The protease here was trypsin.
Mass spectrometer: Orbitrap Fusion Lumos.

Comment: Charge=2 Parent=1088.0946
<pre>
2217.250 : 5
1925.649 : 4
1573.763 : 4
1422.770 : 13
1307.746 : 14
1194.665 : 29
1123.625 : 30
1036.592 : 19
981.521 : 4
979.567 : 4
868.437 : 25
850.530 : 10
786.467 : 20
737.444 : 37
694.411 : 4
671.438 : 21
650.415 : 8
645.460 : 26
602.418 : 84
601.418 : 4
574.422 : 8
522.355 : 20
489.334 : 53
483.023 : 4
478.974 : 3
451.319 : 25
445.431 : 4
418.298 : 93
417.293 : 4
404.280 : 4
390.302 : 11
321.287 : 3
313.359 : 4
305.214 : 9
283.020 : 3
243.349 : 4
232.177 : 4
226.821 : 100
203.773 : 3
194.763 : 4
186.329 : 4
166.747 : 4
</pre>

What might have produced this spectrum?
[+304.2071]-LALC[+47.9847]DIASGEISQAK[+304.2071] [90%]

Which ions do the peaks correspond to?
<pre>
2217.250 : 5 [unknown]
1925.649 : 4 [unknown]
1573.763 : 4 [y12]
1422.770 : 13 [y11]
1307.746 : 14 [y10]
1194.665 : 29 [y9]
1123.625 : 30 [y8]
1036.592 : 19 [y7]
981.521 : 4 [b6]
979.567 : 4 [y6]
868.437 : 25 [b5]
850.530 : 10 [y5]
786.467 : 20 [unknown]
737.444 : 37 [y4]
694.411 : 4 [unknown]
671.438 : 21 [unknown]
650.415 : 8 [y3]
645.460 : 26 [unknown]
602.418 : 84 [b3]
601.418 : 4 [unknown]
574.422 : 8 [a3]
522.355 : 20 [y2]
489.334 : 53 [b2]
483.023 : 4 [unknown]
478.974 : 3 [unknown]
451.319 : 25 [y1]
445.431 : 4 [unknown]
418.298 : 93 [b1]
417.293 : 4 [unknown]
404.280 : 4 [unknown]
390.302 : 11 [a1]
321.287 : 3 [unknown]
313.359 : 4 [unknown]
305.214 : 9 [intact tag]
283.020 : 3 [unknown]
243.349 : 4 [unknown]
232.177 : 4 [unknown]
226.821 : 100 [unknown]
203.773 : 3 [unknown]
194.763 : 4 [unknown]
186.329 : 4 [unknown]
166.747 : 4 [unknown]
</pre>

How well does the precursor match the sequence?
Compared with the calculated m/z (1088.0948), the error amounts to -0.2 ppm.

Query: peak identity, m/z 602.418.
The signal at m/z 602.418 corresponds to b3, namely the first 3 residues (LAL), charge 1+.